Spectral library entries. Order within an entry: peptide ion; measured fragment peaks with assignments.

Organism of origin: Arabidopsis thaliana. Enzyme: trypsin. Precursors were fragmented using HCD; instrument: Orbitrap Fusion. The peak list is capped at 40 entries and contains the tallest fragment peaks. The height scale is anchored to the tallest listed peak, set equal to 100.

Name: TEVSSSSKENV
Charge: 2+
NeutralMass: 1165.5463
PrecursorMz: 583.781
data:
  98.999: 2
  101.070: 2
  110.071: 2
  118.086: 3  # y1
  129.102: 9
  134.525: 3
  140.071: 6
  159.112: 4  # internal VS-CO
  168.065: 6
  174.193: 3
  181.620: 9
  181.638: 7
  185.092: 8
  187.107: 9  # internal VS
  203.103: 55  # a2
  216.135: 5  # internal SK
  231.097: 100  # b2
  330.165: 13  # b3
  342.221: 4
  390.202: 5
  420.196: 5
  432.212: 5  # internal SSKE
  489.272: 5  # y4
  546.241: 4
  576.295: 8  # y5
  606.269: 8
  663.334: 7  # y6
  705.338: 8
  720.320: 5
  721.304: 6
  724.171: 4
  750.362: 15  # y7
  819.385: 8  # y8-H2O
  837.396: 38  # y8
  919.431: 9  # y9-NH3
  936.465: 22  # y9
  1135.730: 4
Posterior probability: 0.99

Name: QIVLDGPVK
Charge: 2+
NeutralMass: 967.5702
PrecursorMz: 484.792
data:
  84.044: 12  # immonium Q-NH3
  84.080: 8  # immonium K-NH3
  86.096: 46  # immonium L/I
  101.070: 7  # a1
  109.295: 7
  120.082: 9
  129.066: 18
  129.102: 15  # y1-H2O
  130.086: 22  # y1-NH3
  133.061: 11
  136.075: 8
  143.743: 8
  147.113: 35  # y1
  155.082: 7  # internal GP
  169.133: 12  # internal PV-CO
  181.631: 22
  185.164: 19  # internal IV-CO
  196.144: 49
  197.129: 49  # internal PV
  213.160: 9  # internal IV
  214.155: 55  # a2
  224.139: 29  # b2-H2O
  225.122: 8  # b2-NH3
  242.150: 14  # b2
  323.208: 22  # b3-H2O
  324.191: 13  # b3-NH3
  326.176: 6
  343.233: 16  # y3
  400.256: 91  # y4
  475.787: 74  # precursor-H2O++
  515.284: 67  # y5
  551.318: 15  # b5-H2O
  608.340: 30  # b6-H2O
  628.367: 69  # y6
  727.435: 100  # y7
  851.607: 7
  871.443: 9
  936.750: 8
Posterior probability: 0.99

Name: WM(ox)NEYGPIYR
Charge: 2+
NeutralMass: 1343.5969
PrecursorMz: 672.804
data:
  94.017: 3
  129.102: 5
  130.065: 8
  132.081: 6
  159.091: 49  # immonium W
  170.060: 23
  175.119: 13  # y1
  181.630: 22
  194.147: 5
  198.576: 5
  244.092: 6  # internal NE
  253.097: 68
  270.124: 10  # b2-CH4SO
  317.792: 6
  334.121: 17  # b2
  338.182: 13  # y2
  391.129: 6  # internal M(ox)NE
  531.294: 6  # y4-NH3
  548.317: 14  # y4
  605.344: 50  # y5
  632.290: 11
  768.405: 65  # y6
  897.445: 15  # y7
  1011.490: 100  # y8
  1094.526: 19  # y9-CH4SO
  1158.526: 15  # y9
Posterior probability: 0.99

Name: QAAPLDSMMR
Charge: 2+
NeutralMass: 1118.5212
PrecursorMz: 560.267
data:
  86.097: 10  # immonium L/I
  92.521: 6
  101.072: 6  # a1
  154.100: 14
  155.083: 11
  172.110: 11  # a2
  175.121: 11  # y1
  181.622: 12
  181.641: 9
  182.095: 23  # b2-H2O
  183.079: 7  # b2-NH3
  183.153: 14
  200.106: 21  # b2
  253.133: 18  # b3-H2O
  254.117: 7  # b3-NH3
  271.144: 22  # b3
  290.474: 5
  310.830: 5
  326.175: 11  # internal PLD
  351.171: 4  # b4-NH3
  425.209: 48  # y7++
  524.241: 29  # y4
  551.273: 43  # precursor-H2O++
  639.271: 40  # y5
  752.357: 32  # y6
  849.410: 100  # y7
  920.450: 42  # y8
  920.597: 4
Posterior probability: 0.99

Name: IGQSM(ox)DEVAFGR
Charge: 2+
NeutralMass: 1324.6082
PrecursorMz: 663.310
data:
  101.071: 36  # immonium Q
  110.071: 33
  129.102: 28
  147.113: 33
  171.113: 26  # b2
  175.119: 23  # y1
  186.088: 17  # internal GQ
  199.180: 41
  217.118: 23
  218.150: 26
  225.099: 44
  232.140: 43  # y2
  296.137: 17
  299.171: 19  # b3
  379.210: 46  # y3
  416.215: 23
  450.247: 99  # y4
  506.281: 28
  506.785: 47
  514.229: 17  # y9++
  549.316: 59  # y5
  549.802: 41
  550.303: 63
  569.255: 49  # y10-H2O++
  589.250: 18
  598.260: 19  # y11-NH3++
  678.359: 45  # y6
  793.386: 87  # y7
  803.464: 50
  874.500: 37
  875.504: 63
  876.423: 30  # y8-CH4SO
  940.421: 29  # y8
  963.455: 100  # y9-CH4SO
  995.538: 25
  1027.454: 94  # y9
  1098.596: 19
  1099.592: 28
  1148.535: 33  # y11-CH4SO
  1212.541: 29  # y11
Posterior probability: 0.99

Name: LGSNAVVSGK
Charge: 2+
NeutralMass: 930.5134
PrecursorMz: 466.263
data:
  84.080: 61  # immonium K-NH3
  86.096: 100  # immonium L/I
  110.071: 9
  129.102: 75  # y1-H2O
  143.118: 14  # a2
  147.112: 14  # y1
  155.082: 7
  156.077: 7
  171.113: 28  # b2
  173.128: 18
  181.621: 7
  181.638: 7
  183.149: 15
  185.165: 7
  204.134: 12  # y2
  285.156: 6  # internal NAV
  291.167: 41  # y3
  327.165: 8
  330.140: 8  # internal GSNA
  331.198: 19
  332.202: 23
  355.162: 8  # b4-NH3
  372.188: 7  # b4
  390.235: 41  # y4
  401.216: 7
  409.739: 9
  489.303: 21  # y5
  491.272: 6
  560.340: 19  # y6
  603.360: 7
  604.357: 9
  674.383: 11  # y7
  702.420: 9
  703.427: 19
  704.425: 27
  721.419: 13
  761.415: 18  # y8
  800.422: 6  # y9-H2O
  803.494: 8
  818.438: 46  # y9
Posterior probability: 0.99